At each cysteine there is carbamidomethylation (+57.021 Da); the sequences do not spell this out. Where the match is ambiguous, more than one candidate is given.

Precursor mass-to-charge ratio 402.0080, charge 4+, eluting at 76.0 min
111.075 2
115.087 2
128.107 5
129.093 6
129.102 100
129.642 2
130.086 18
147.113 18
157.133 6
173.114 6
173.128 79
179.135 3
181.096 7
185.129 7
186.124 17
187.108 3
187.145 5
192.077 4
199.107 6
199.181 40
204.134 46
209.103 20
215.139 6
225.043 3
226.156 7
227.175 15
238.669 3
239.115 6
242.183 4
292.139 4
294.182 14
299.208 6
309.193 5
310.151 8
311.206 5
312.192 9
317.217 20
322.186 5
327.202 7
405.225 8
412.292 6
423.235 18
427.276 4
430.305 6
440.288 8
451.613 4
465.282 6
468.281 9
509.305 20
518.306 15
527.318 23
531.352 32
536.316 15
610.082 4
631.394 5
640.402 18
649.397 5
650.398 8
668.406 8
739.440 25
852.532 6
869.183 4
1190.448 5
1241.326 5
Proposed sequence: SIKPTLLIAHTIIGK
Confidence: 99%
Calculated monoisotopic mass: 1604.0025 Da
Intensity explained: 83%
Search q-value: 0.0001
Neutral mass: 1604.003 Da
Ions assigned:
111.075 2 unknown
115.087 2 unknown
128.107 5 unknown
129.093 6 unknown
129.102 100 y1-H2O
129.642 2 unknown
130.086 18 y1-NH3
147.113 18 y1
157.133 6 int(IA-CO)
173.114 6 unknown
173.128 79 a2
179.135 3 unknown
181.096 7 int(PT-H2O)
185.129 7 int(IA)
186.124 17 y2-H2O
187.108 3 y2-NH3
187.145 5 int(TL-CO)
192.077 4 unknown
199.107 6 int(PT)
199.181 40 int(LL-CO)
204.134 46 y2
209.103 20 int(AH)
215.139 6 int(TL)
225.043 3 unknown
226.156 7 int(KP)
227.175 15 int(LL)
238.669 3 unknown
239.115 6 int(HT)
242.183 4 int(IK)
292.139 4 int(AHT-H2O)
294.182 14 unknown
299.208 6 y3-H2O
309.193 5 int(KPT-H2O)
310.151 8 int(AHT)
311.206 5 b3-H2O
312.192 9 b3-NH3
317.217 20 y3
322.186 5 int(IAH)
327.202 7 int(KPT)
405.225 8 unknown
412.292 6 y4-H2O
423.235 18 int(IAHT)
427.276 4 unknown
430.305 6 y4
440.288 8 int(IKPT)
451.613 4 unknown
465.282 6 int(HTII)
468.281 9 unknown
509.305 20 b5-H2O
518.306 15 unknown
527.318 23 b5
531.352 32 y5
536.316 15 unknown
610.082 4 unknown
631.394 5 unknown
640.402 18 b6
649.397 5 unknown
650.398 8 y6-H2O
668.406 8 y6
739.440 25 y7
852.532 6 y8
869.183 4 unknown
1190.448 5 unknown
1241.326 5 unknown

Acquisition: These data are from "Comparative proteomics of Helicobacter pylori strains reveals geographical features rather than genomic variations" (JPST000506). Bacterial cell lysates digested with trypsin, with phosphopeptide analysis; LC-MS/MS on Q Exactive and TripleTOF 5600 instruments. Recorded for this sample: organism: Helicobacter pylori. Protein cleavage by trypsin.